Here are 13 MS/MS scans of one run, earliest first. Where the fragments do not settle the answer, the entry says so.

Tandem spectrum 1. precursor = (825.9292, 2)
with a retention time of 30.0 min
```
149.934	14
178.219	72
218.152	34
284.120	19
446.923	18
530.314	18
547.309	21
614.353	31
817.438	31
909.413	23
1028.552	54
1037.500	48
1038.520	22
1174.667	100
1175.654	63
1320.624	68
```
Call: SGFNAPEAIKPADIAK, carrying a sodium ion in place of a proton (+21.982 Da) at an undetermined site
Match confidence: 0.40
Runners-up: none found
Identified fragments: 218.152 (y2); 614.353 (y6); 1174.667 (y11); 909.413 (b9); 1037.500 (b10); 1320.624 (b13)

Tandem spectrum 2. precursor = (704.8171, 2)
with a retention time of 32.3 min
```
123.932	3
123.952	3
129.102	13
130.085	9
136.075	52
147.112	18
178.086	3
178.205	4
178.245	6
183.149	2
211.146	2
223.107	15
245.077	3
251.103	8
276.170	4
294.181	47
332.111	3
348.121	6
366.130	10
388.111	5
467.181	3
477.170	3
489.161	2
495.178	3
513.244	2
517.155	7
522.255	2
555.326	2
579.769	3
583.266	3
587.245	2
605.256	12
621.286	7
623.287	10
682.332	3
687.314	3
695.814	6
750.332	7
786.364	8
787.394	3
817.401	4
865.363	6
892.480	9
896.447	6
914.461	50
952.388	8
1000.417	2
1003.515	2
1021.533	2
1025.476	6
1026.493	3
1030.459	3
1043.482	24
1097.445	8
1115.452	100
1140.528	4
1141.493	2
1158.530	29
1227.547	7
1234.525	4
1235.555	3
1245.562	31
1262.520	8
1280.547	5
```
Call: no peptide assigned

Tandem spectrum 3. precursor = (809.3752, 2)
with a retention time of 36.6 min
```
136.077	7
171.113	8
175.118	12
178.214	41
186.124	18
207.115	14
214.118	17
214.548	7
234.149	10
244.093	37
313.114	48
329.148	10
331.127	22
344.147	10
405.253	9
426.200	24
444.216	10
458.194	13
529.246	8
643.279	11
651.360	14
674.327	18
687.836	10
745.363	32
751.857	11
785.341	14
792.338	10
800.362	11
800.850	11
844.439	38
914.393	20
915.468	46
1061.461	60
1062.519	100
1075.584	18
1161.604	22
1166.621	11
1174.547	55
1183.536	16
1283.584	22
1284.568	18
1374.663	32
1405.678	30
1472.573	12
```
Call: DQSIIFEVNDNSSK, carrying a sodium ion in place of a proton (+21.982 Da) at an undetermined site
Match confidence: 0.90
Runners-up: none found
Identified fragments: 234.149 (y2); 785.341 (y7); 914.393 (y8); 1061.461 (y9); 1174.547 (y10); 1374.663 (y12); 687.836 (y12++); 751.857 (y13++); 244.093 (b2); 331.127 (b3); 444.216 (b4); 1183.536 (b10); 313.114 (b3-H2O); 426.200 (b4-H2O); 915.468 (b8-NH3); 800.362 (parent-H2O++)

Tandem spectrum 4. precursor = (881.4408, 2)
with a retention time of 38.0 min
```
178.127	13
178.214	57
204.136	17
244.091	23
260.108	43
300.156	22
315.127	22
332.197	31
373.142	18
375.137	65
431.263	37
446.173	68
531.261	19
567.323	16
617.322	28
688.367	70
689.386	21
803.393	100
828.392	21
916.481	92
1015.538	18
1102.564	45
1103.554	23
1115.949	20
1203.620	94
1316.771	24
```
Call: MQDAITSVIN(deam)AADVQGK
Match confidence: 0.99
Runners-up: none found
Identified fragments: 204.136 (y2); 332.197 (y3); 431.263 (y4); 617.322 (y6); 688.367 (y7); 803.393 (y8); 916.481 (y9); 1015.538 (y10); 1102.564 (y11); 1203.620 (y12); 260.108 (b2); 375.137 (b3); 446.173 (b4); 828.392 (b8-H2O); 300.156 (internal-DAI)

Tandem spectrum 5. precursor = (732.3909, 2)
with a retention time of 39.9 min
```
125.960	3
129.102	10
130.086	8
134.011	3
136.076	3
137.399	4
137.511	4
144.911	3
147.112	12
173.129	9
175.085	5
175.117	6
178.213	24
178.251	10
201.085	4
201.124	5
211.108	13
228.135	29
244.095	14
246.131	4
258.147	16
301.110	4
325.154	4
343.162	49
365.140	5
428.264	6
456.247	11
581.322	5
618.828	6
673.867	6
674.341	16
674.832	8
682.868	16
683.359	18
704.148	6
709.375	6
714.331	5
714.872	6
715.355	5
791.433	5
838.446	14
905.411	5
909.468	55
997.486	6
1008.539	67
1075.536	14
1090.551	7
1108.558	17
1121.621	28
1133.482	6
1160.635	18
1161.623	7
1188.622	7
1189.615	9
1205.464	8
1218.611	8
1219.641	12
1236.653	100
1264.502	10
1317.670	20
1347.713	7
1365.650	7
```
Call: unknown

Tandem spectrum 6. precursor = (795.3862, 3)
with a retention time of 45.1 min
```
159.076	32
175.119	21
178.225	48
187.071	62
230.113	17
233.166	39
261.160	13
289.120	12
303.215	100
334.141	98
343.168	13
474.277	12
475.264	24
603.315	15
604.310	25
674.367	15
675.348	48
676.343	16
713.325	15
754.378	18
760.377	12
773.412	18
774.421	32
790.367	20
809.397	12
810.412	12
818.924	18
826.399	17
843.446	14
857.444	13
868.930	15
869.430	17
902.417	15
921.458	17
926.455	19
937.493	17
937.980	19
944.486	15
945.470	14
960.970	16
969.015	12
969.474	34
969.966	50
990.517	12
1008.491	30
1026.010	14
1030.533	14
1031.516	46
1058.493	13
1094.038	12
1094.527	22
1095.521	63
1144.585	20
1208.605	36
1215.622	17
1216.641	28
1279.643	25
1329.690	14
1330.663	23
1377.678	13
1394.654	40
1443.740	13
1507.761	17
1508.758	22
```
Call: GEFLSNTQLDALSSM(ox)VAEGN(deam)KR
Match confidence: 0.98
Runners-up: none found
Identified fragments: 175.119 (y1); 303.215 (y2); 475.264 (y4); 604.310 (y5); 675.348 (y6); 774.421 (y7); 921.458 (y8); 1008.491 (y9); 1095.521 (y10); 1208.605 (y11); 1279.643 (y12); 1394.654 (y13); 1507.761 (y14); 754.378 (y14++); 868.930 (y16++); 969.474 (y18++); 1026.010 (y19++); 187.071 (b2); 334.141 (b3); 944.486 (y9-CH4SO); 1031.516 (y10-CH4SO); 1330.663 (y13-CH4SO); 809.397 (y15-H2O++); 960.970 (y18-NH3++); 159.076 (a2); 230.113 (internal-TQ); 233.166 (internal-FL-CO); 261.160 (internal-FL); 869.430 (y16++ M+1); 1508.758 (y14 M+1)

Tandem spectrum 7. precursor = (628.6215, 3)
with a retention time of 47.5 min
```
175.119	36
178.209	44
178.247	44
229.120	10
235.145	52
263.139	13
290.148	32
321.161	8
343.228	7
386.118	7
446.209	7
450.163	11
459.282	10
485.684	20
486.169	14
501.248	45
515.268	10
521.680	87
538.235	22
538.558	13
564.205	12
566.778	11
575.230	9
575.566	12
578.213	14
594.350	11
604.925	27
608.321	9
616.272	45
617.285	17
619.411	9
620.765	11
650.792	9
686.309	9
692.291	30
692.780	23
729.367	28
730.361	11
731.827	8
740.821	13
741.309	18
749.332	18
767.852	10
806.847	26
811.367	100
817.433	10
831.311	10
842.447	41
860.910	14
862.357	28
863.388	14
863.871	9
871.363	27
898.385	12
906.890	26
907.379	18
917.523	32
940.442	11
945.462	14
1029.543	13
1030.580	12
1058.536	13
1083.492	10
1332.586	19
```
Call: YVSYAMIAGDSSVLDDR plus a sodium ion in place of a proton (+21.982 Da), site not determined
Match confidence: 0.30
Runners-up: none found
Identified fragments: 175.119 (y1); 290.148 (y2); 650.792 (y12++); 686.309 (y13++); 767.852 (y14++); 811.367 (y15++); 860.910 (y16++); 263.139 (b2); 235.145 (a2)

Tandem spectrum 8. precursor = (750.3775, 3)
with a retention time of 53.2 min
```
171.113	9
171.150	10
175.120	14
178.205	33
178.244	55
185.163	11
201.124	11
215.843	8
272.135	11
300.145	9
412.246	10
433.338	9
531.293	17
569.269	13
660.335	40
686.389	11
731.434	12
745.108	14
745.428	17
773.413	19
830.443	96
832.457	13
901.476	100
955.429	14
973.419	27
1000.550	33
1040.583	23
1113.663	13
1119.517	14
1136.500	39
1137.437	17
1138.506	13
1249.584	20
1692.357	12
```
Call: VVGATGPM(ox)DEYLVAGLEEINR
Match confidence: 0.90
Runners-up: none found
Identified fragments: 175.120 (y1); 531.293 (y4); 660.335 (y5); 773.413 (y6); 830.443 (y7); 901.476 (y8); 1000.550 (y9); 1136.500 (b11); 1249.584 (b12); 272.135 (y2-NH3); 955.429 (b10-H2O); 171.150 (a2); 171.113 (internal-VA)

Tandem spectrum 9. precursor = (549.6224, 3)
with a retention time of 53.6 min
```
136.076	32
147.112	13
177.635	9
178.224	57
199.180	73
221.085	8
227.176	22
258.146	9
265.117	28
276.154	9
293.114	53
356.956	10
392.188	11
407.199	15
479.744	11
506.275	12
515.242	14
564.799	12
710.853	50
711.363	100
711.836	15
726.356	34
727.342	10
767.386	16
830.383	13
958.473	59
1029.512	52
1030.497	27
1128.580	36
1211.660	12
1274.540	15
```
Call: no confident match

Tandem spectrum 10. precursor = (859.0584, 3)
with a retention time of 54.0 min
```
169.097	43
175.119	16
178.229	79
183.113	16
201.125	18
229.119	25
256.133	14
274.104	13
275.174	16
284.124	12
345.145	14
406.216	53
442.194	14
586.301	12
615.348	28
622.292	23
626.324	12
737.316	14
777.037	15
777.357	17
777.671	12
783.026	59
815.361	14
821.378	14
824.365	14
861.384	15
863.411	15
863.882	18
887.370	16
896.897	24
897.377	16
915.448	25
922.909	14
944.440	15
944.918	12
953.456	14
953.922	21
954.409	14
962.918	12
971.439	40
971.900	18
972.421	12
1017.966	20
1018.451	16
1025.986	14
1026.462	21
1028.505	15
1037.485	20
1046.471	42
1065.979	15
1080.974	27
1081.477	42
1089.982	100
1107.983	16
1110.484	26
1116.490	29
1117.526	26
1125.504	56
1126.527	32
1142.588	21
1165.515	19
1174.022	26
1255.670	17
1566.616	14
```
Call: IDPASGEIAGVFVSEQLSDTDMGAK with a calcium ion in place of two protons (+37.947 Da) (unlocalised)
Match confidence: 0.40
Runners-up: none found
Identified fragments: 275.174 (y3); 406.216 (y4); 622.292 (y6); 737.316 (y7); 824.365 (y8); 861.384 (y16++); 896.897 (y17++); 953.456 (y18++); 1017.966 (y19++); 1046.471 (y20++); 1089.982 (y21++); 1125.504 (y22++); 1174.022 (y23++); 783.026 (y23+++); 229.119 (b2); 944.440 (y18-H2O++); 944.918 (y18-NH3++); 1037.485 (y20-H2O++); 1080.974 (y21-H2O++); 1081.477 (y21-NH3++); 1116.490 (y22-H2O++); 1165.515 (y23-NH3++); 201.125 (a2); 256.133 (internal-PAS); 274.104 (internal-SGE); 284.124 (internal-DPA); 345.145 (internal-ASGE); 442.194 (internal-PASGE)

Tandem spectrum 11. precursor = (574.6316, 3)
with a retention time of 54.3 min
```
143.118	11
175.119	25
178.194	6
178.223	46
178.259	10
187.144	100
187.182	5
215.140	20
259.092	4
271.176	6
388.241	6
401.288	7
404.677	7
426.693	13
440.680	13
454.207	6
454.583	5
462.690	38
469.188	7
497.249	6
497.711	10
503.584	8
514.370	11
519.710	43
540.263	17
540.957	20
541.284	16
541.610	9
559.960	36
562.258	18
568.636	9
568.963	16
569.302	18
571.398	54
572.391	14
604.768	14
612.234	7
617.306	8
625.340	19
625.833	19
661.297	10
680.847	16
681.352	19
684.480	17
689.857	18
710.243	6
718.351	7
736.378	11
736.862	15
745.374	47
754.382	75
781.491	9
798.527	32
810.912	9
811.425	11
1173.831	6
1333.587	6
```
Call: TLEEGLAGDNIGILLR + a calcium ion in place of two protons (+37.947 Da) (site open)
Match confidence: 0.90
Runners-up: none found
Identified fragments: 175.119 (y1); 401.288 (y3); 514.370 (y4); 571.398 (y5); 684.480 (y6); 798.527 (y7); 625.340 (y12++); 689.857 (y13++); 754.382 (y14++); 810.912 (y15++); 215.140 (b2); 271.176 (y2-NH3); 781.491 (y7-NH3); 680.847 (y13-H2O++); 681.352 (y13-NH3++); 745.374 (y14-H2O++); 187.144 (a2); 568.636 (parent-H2O+++); 568.963 (parent-NH3+++); 259.092 (internal-EE); 569.302 (parent-NH3+++ M+1)

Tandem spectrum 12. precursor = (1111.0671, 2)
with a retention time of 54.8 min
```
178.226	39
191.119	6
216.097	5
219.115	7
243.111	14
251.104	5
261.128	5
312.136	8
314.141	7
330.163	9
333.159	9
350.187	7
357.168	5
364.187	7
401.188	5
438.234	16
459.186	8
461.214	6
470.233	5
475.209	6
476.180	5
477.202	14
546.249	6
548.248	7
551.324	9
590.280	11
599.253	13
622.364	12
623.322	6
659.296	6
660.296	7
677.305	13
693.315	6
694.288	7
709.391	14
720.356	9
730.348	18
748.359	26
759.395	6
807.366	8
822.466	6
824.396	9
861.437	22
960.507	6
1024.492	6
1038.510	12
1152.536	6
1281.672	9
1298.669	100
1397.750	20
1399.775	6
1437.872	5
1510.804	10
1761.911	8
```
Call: FPSQSYLVPYSELSAIYQK as its M+1 isotope
Match confidence: 0.75
Runners-up: FPSQ(deam)SYLVPYSELSAIYQK (confidence 0.15)
The 1 Da shift has two readings: isotope or deamidation.
Identified fragments under the best match: 438.234 (y3); 551.324 (y4); 622.364 (y5); 709.391 (y6); 822.466 (y7); 1298.669 (y11); 1397.750 (y12); 1510.804 (y13); 364.187 (internal-SYL); 477.202 (internal-PYSE); 590.280 (internal-PYSEL)

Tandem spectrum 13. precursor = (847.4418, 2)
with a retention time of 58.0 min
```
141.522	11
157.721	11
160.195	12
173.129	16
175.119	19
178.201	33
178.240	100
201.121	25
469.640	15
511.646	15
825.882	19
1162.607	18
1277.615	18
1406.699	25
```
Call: SLVSQIIVNADDELR with a sodium ion in place of a proton (+21.982 Da) (unlocalised)
Match confidence: 0.40
Runners-up: none found
Identified fragments: 175.119 (y1); 201.121 (b2); 1162.607 (b11); 1277.615 (b12); 1406.699 (b13); 173.129 (a2)

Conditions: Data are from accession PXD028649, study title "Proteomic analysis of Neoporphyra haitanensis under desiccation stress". The sample was prepared from Pyropia haitanensis. Experimental condition: material: thalli; treatment: hydrated (control). Enzyme: trypsin. Acquisition: HCD on Orbitrap Fusion Lumos.